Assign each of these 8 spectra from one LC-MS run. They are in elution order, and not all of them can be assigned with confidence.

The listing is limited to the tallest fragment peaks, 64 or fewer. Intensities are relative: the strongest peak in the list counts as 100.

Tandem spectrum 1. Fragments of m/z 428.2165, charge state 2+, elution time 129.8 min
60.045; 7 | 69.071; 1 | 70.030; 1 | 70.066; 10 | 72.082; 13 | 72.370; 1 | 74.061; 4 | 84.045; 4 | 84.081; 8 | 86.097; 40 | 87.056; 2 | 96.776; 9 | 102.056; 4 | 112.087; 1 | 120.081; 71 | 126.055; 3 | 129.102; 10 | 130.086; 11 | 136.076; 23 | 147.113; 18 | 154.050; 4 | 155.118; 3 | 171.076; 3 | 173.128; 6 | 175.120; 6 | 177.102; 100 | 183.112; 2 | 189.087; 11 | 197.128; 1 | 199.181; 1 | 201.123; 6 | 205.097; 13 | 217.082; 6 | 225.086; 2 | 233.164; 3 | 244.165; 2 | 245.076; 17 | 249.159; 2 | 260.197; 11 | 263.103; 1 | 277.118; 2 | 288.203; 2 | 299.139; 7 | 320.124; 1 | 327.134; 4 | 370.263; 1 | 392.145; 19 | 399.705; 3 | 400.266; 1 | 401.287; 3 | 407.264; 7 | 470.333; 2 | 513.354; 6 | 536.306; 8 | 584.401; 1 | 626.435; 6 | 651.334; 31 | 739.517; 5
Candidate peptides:
1) GFDEFIK - 90%
Intensity explained: 70%; Residues the ladder does not order: none
Fragment ions:
60.045; 7 (?) | 69.071; 1 (?) | 70.030; 1 (?) | 70.066; 10 (?) | 72.082; 13 (?) | 72.370; 1 (?) | 74.061; 4 (?) | 84.045; 4 (imm E-H2O) | 84.081; 8 (imm K-NH3) | 86.097; 40 (imm L/I) | 87.056; 2 (?) | 96.776; 9 (?) | 102.056; 4 (imm E) | 112.087; 1 (?) | 120.081; 71 (imm F) | 126.055; 3 (?) | 129.102; 10 (y1-H2O) | 130.086; 11 (y1-NH3) | 136.076; 23 (?) | 147.113; 18 (y1) | 154.050; 4 (?) | 155.118; 3 (?) | 171.076; 3 (?) | 173.128; 6 (?) | 175.120; 6 (?) | 177.102; 100 (a2) | 183.112; 2 (?) | 189.087; 11 (?) | 197.128; 1 (?) | 199.181; 1 (?) | 201.123; 6 (?) | 205.097; 13 (b2) | 217.082; 6 (internal DE-CO) | 225.086; 2 (?) | 233.164; 3 (?) | 244.165; 2 (?) | 245.076; 17 (internal DE) | 249.159; 2 (?) | 260.197; 11 (y2) | 263.103; 1 (internal FD) | 277.118; 2 (internal EF) | 288.203; 2 (?) | 299.139; 7 (?) | 320.124; 1 (b3) | 327.134; 4 (?) | 370.263; 1 (?) | 392.145; 19 (internal FDE) | 399.705; 3 (y6^2+) | 400.266; 1 (?) | 401.287; 3 (?) | 407.264; 7 (y3) | 470.333; 2 (?) | 513.354; 6 (?) | 536.306; 8 (y4) | 584.401; 1 (?) | 626.435; 6 (?) | 651.334; 31 (y5) | 739.517; 5 (?)

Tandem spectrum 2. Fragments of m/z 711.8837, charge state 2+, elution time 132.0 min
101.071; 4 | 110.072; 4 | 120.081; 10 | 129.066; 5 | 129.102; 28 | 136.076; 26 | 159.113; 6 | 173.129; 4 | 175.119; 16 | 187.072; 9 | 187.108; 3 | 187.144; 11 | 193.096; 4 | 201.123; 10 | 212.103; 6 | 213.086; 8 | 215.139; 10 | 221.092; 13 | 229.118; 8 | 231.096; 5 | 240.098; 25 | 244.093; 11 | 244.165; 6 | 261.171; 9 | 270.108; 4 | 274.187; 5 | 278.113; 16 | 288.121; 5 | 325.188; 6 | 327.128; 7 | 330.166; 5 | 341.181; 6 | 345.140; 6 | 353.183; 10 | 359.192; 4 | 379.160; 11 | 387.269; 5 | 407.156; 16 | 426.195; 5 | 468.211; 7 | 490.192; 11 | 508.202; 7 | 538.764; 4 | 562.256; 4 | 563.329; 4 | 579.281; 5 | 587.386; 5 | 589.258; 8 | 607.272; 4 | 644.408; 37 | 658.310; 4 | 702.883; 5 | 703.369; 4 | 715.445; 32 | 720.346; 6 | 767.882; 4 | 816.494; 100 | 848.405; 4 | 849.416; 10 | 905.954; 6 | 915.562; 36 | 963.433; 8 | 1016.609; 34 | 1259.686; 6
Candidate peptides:
1) YGGETVSAGSILIR - 98%
Intensity explained: 58%; Residues the ladder does not order: S7-I13
Fragment ions:
101.071; 4 (internal AG-CO) | 110.072; 4 (?) | 120.081; 10 (?) | 129.066; 5 (internal AG) | 129.102; 28 (?) | 136.076; 26 (imm Y) | 159.113; 6 (internal VS-CO) | 173.129; 4 (internal TV-CO) | 175.119; 16 (y1) | 187.072; 9 (internal GE) | 187.108; 3 (internal VS) | 187.144; 11 (?) | 193.096; 4 (a2) | 201.123; 10 (internal TV) | 212.103; 6 (?) | 213.086; 8 (internal ET-H2O) | 215.139; 10 (?) | 221.092; 13 (b2) | 229.118; 8 (?) | 231.096; 5 (internal ET) | 240.098; 25 (?) | 244.093; 11 (internal GGE) | 244.165; 6 (?) | 261.171; 9 (?) | 270.108; 4 (internal GET-H2O) | 274.187; 5 (?) | 278.113; 16 (b3) | 288.121; 5 (internal GET) | 325.188; 6 (?) | 327.128; 7 (?) | 330.166; 5 (internal ETV) | 341.181; 6 (?) | 345.140; 6 (internal GGET) | 353.183; 10 (?) | 359.192; 4 (internal TVSA) | 379.160; 11 (a4) | 387.269; 5 (?) | 407.156; 16 (b4) | 426.195; 5 (?) | 468.211; 7 (?) | 490.192; 11 (b5-H2O) | 508.202; 7 (b5) | 538.764; 4 (?) | 562.256; 4 (?) | 563.329; 4 (?) | 579.281; 5 (a6) | 587.386; 5 (?) | 589.258; 8 (b6-H2O) | 607.272; 4 (b6) | 644.408; 37 (?) | 658.310; 4 (?) | 702.883; 5 (precursor-H2O^2+) | 703.369; 4 (precursor-NH3^2+) | 715.445; 32 (?) | 720.346; 6 (?) | 767.882; 4 (?) | 816.494; 100 (y8) | 848.405; 4 (?) | 849.416; 10 (?) | 905.954; 6 (?) | 915.562; 36 (y9) | 963.433; 8 (?) | 1016.609; 34 (y10) | 1259.686; 6 (y13)

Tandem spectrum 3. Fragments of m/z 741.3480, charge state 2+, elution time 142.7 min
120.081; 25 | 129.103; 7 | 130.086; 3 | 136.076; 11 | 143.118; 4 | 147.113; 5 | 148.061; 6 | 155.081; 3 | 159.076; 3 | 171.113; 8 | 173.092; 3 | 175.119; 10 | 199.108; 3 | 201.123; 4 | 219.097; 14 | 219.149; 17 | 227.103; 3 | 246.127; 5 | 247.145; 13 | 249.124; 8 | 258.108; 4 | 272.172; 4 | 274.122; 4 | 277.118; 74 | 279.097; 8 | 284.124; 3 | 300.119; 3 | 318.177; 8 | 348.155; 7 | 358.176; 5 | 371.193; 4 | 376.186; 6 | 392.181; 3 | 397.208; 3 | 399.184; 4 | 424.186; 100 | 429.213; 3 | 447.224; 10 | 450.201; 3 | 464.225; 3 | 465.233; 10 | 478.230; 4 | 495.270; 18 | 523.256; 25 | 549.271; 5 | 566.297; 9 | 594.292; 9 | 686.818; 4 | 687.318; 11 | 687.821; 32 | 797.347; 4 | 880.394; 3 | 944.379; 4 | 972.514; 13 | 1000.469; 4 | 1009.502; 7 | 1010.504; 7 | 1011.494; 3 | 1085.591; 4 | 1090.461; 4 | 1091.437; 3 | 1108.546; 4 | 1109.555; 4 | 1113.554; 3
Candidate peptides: not identified

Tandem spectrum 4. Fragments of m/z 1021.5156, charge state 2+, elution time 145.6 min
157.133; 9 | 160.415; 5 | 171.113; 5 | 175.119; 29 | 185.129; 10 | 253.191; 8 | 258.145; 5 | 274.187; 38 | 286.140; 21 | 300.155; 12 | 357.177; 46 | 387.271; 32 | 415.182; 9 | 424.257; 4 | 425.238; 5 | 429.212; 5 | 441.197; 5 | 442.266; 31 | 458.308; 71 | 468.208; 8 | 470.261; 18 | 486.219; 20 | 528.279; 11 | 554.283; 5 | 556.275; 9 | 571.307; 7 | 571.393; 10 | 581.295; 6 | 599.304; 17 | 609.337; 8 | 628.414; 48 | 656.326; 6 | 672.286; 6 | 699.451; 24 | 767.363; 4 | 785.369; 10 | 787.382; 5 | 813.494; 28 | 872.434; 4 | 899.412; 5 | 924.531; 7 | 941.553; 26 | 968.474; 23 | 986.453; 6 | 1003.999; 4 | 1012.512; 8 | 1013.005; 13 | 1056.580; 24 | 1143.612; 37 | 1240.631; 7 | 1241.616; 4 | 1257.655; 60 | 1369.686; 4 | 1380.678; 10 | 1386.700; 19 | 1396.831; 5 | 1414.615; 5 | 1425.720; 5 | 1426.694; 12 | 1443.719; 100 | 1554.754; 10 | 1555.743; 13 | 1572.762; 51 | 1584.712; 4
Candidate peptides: unidentified

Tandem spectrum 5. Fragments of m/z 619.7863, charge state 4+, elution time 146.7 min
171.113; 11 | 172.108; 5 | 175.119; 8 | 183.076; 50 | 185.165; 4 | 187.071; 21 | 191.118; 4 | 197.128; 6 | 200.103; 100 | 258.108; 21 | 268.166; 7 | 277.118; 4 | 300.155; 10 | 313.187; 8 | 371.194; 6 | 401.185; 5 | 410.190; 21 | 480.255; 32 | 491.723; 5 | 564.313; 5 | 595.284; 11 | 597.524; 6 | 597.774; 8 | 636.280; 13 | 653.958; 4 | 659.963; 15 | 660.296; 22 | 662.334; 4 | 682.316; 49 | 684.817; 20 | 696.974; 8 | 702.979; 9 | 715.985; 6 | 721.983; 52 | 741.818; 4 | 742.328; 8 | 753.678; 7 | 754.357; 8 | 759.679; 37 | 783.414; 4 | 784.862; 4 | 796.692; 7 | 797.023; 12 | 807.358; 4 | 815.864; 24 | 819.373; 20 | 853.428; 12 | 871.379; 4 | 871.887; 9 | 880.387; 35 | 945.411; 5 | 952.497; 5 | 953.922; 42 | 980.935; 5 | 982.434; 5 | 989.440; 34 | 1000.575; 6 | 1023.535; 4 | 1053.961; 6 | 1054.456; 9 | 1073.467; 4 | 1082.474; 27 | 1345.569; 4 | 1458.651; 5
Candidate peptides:
1) AQLGEAFEFDRETYHSDGTFR - 99%
Intensity explained: 83%; Residues the ladder does not order: A1-Q2, R11-T13, G18-F20
Fragment ions:
171.113; 11 (internal LG) | 172.108; 5 (a2) | 175.119; 8 (y1) | 183.076; 50 (b2-NH3) | 185.165; 4 (?) | 187.071; 21 (internal GE) | 191.118; 4 (?) | 197.128; 6 (?) | 200.103; 100 (b2) | 258.108; 21 (internal GEA) | 268.166; 7 (?) | 277.118; 4 (internal FE) | 300.155; 10 (internal LGE) | 313.187; 8 (b3) | 371.194; 6 (internal LGEA) | 401.185; 5 (y7-H2O^2+) | 410.190; 21 (y7^2+) | 480.255; 32 (y4) | 491.723; 5 (y8^2+) | 564.313; 5 (?) | 595.284; 11 (y5) | 597.524; 6 (?) | 597.774; 8 (?) | 636.280; 13 (y15^3+) | 653.958; 4 (?) | 659.963; 15 (y16^3+) | 660.296; 22 (y16^3+ M+1) | 662.334; 4 (?) | 682.316; 49 (y6) | 684.817; 20 (y11^2+) | 696.974; 8 (?) | 702.979; 9 (y17^3+) | 715.985; 6 (?) | 721.983; 52 (y18^3+) | 741.818; 4 (?) | 742.328; 8 (y12^2+) | 753.678; 7 (?) | 754.357; 8 (?) | 759.679; 37 (y19^3+) | 783.414; 4 (?) | 784.862; 4 (?) | 796.692; 7 (?) | 797.023; 12 (?) | 807.358; 4 (y13-NH3^2+) | 815.864; 24 (y13^2+) | 819.373; 20 (y7) | 853.428; 12 (?) | 871.379; 4 (y14-H2O^2+) | 871.887; 9 (?) | 880.387; 35 (y14^2+) | 945.411; 5 (y15-NH3^2+) | 952.497; 5 (?) | 953.922; 42 (y15^2+) | 980.935; 5 (y16-NH3^2+) | 982.434; 5 (y8) | 989.440; 34 (y16^2+) | 1000.575; 6 (?) | 1023.535; 4 (?) | 1053.961; 6 (y17^2+) | 1054.456; 9 (y17^2+ M+1) | 1073.467; 4 (y18-H2O^2+) | 1082.474; 27 (y18^2+) | 1345.569; 4 (?) | 1458.651; 5 (?)

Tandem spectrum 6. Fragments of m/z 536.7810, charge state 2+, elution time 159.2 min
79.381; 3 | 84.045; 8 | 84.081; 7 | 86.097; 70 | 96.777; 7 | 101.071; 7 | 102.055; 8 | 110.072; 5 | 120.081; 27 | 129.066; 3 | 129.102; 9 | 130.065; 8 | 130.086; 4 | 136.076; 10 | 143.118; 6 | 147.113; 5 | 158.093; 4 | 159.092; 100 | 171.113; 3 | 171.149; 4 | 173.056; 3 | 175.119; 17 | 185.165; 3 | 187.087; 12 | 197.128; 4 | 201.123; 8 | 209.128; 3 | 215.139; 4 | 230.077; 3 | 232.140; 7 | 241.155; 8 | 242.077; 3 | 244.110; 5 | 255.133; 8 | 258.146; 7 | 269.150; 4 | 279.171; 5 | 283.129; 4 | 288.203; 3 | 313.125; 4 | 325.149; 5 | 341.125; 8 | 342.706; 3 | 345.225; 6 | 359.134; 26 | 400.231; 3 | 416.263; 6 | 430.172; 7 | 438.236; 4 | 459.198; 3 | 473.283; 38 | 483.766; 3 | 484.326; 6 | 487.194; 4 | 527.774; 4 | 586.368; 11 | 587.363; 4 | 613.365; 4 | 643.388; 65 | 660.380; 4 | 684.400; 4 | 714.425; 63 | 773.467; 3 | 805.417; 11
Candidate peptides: no reliable match

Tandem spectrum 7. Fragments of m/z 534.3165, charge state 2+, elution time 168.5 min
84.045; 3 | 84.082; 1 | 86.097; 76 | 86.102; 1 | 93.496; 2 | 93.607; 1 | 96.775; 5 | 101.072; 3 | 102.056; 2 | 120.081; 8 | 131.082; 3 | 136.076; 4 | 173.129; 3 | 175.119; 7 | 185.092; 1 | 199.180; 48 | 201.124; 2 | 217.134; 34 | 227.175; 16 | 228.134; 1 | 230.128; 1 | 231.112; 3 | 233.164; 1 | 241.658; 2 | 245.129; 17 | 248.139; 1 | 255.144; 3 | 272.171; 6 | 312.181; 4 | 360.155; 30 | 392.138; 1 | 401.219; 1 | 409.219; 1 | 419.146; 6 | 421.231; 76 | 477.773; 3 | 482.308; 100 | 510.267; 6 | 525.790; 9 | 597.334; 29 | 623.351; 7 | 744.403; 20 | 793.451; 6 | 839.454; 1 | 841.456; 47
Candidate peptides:
1) ILPFDPLPR - 99%
Intensity explained: 86%; Residues the ladder does not order: P6-L7
Fragment ions:
84.045; 3 (?) | 84.082; 1 (?) | 86.097; 76 (imm L/I) | 86.102; 1 (?) | 93.496; 2 (?) | 93.607; 1 (?) | 96.775; 5 (?) | 101.072; 3 (?) | 102.056; 2 (?) | 120.081; 8 (imm F) | 131.082; 3 (?) | 136.076; 4 (?) | 173.129; 3 (?) | 175.119; 7 (y1) | 185.092; 1 (?) | 199.180; 48 (a2) | 201.124; 2 (?) | 217.134; 34 (internal PF-CO) | 227.175; 16 (b2) | 228.134; 1 (?) | 230.128; 1 (?) | 231.112; 3 (?) | 233.164; 1 (?) | 241.658; 2 (y4^2+) | 245.129; 17 (internal PF) | 248.139; 1 (?) | 255.144; 3 (y2-NH3) | 272.171; 6 (y2) | 312.181; 4 (?) | 360.155; 30 (internal PFD) | 392.138; 1 (?) | 401.219; 1 (?) | 409.219; 1 (?) | 419.146; 6 (?) | 421.231; 76 (y7^2+) | 477.773; 3 (y8^2+) | 482.308; 100 (y4) | 510.267; 6 (?) | 525.790; 9 (?) | 597.334; 29 (y5) | 623.351; 7 (?) | 744.403; 20 (y6) | 793.451; 6 (?) | 839.454; 1 (?) | 841.456; 47 (y7)

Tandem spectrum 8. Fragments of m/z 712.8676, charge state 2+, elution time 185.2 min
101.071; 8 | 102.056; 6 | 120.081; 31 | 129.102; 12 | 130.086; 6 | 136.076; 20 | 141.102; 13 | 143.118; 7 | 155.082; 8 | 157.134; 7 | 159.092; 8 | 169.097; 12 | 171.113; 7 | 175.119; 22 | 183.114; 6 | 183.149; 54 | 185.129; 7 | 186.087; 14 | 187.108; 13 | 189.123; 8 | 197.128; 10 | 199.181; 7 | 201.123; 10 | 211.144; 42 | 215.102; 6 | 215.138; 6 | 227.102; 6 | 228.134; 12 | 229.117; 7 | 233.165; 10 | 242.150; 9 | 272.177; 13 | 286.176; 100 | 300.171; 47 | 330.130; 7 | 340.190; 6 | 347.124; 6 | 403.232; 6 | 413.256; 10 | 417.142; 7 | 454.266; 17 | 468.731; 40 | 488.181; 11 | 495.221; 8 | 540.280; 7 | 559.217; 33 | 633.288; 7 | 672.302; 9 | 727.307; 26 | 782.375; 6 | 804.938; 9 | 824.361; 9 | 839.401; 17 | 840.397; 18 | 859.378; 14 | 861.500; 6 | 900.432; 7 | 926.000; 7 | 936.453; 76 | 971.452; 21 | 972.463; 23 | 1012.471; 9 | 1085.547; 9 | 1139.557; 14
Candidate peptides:
1) IWLPGDM(+15.99)AAPAPLG - 75%
Fragment ions:
101.071; 8 (?) | 102.056; 6 (?) | 120.081; 31 (?) | 129.102; 12 (?) | 130.086; 6 (?) | 136.076; 20 (?) | 141.102; 13 (?) | 143.118; 7 (?) | 155.082; 8 (?) | 157.134; 7 (?) | 159.092; 8 (imm W) | 169.097; 12 (?) | 171.113; 7 (y2-H2O) | 175.119; 22 (?) | 183.114; 6 (?) | 183.149; 54 (?) | 185.129; 7 (?) | 186.087; 14 (?) | 187.108; 13 (?) | 189.123; 8 (y2) | 197.128; 10 (?) | 199.181; 7 (?) | 201.123; 10 (?) | 211.144; 42 (?) | 215.102; 6 (?) | 215.138; 6 (?) | 227.102; 6 (?) | 228.134; 12 (?) | 229.117; 7 (?) | 233.165; 10 (?) | 242.150; 9 (?) | 272.177; 13 (a2) | 286.176; 100 (y3) | 300.171; 47 (b2) | 330.130; 7 (?) | 340.190; 6 (?) | 347.124; 6 (?) | 403.232; 6 (?) | 413.256; 10 (b3) | 417.142; 7 (internal PGDM(+15.99)) | 454.266; 17 (y5) | 468.731; 40 (?) | 488.181; 11 (internal PGDM(+15.99)A) | 495.221; 8 (?) | 540.280; 7 (?) | 559.217; 33 (internal PGDM(+15.99)AA) | 633.288; 7 (?) | 672.302; 9 (?) | 727.307; 26 (?) | 782.375; 6 (?) | 804.938; 9 (?) | 824.361; 9 (?) | 839.401; 17 (?) | 840.397; 18 (y9-H2O) | 859.378; 14 (?) | 861.500; 6 (?) | 900.432; 7 (b8) | 926.000; 7 (?) | 936.453; 76 (?) | 971.452; 21 (?) | 972.463; 23 (?) | 1012.471; 9 (y11) | 1085.547; 9 (?) | 1139.557; 14 (b11)

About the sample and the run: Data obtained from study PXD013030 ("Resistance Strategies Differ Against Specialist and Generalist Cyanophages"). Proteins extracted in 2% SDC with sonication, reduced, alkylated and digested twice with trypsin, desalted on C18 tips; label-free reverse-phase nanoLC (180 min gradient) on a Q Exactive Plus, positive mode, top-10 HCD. Digestion enzyme: trypsin. The fragmentation method was HCD.